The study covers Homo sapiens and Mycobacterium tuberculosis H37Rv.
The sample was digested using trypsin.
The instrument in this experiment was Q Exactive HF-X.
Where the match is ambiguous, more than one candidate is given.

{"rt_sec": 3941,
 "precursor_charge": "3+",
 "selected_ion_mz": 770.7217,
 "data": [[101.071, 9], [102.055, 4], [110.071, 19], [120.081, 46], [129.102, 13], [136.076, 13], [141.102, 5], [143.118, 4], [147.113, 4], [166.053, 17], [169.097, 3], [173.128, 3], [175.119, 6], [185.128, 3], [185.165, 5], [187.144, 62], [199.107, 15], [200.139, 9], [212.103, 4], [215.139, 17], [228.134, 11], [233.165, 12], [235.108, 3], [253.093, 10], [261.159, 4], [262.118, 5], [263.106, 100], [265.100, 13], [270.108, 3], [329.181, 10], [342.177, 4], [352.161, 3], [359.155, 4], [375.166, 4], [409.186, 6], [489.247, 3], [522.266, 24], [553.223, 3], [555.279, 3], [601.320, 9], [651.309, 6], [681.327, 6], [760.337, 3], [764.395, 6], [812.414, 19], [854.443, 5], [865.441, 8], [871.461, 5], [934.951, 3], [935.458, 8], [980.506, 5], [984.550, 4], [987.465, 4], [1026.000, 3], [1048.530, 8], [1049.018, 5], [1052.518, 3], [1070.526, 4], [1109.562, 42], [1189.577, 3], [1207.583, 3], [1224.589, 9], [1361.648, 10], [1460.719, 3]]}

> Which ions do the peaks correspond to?
102.055: E immonium; 110.071: H immonium; 120.081: F immonium; 136.076: Y immonium; 175.119: y1; 187.144: a2; 200.139: internal LN-CO; 215.139: b2; 228.134: internal LN; 253.093: internal HD; 262.118: internal NF; 329.181: b3; 342.177: internal NIN; 352.161: internal VHD; 409.186: internal NFF; 489.247: internal NINF; 522.266: y4; 555.279: y9++; 651.309: y5; 681.327: y11++; 764.395: y6; 865.441: y7; 934.951: y15++; 1109.562: y9; 1224.589: y10; 1361.648: y11; 1460.719: y12

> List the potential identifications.
TLNINFFVHDPFTLEPYSR 99%

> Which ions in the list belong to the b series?
b2 and b3.

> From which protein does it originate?
Glutamine synthetase (glnA1, P9WN39, Mycobacterium tuberculosis), residues 88 to 106.

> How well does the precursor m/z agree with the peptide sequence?
Using the theoretical m/z of 770.7233, one obtains an error of -2.1 ppm.

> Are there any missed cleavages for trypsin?
Zero.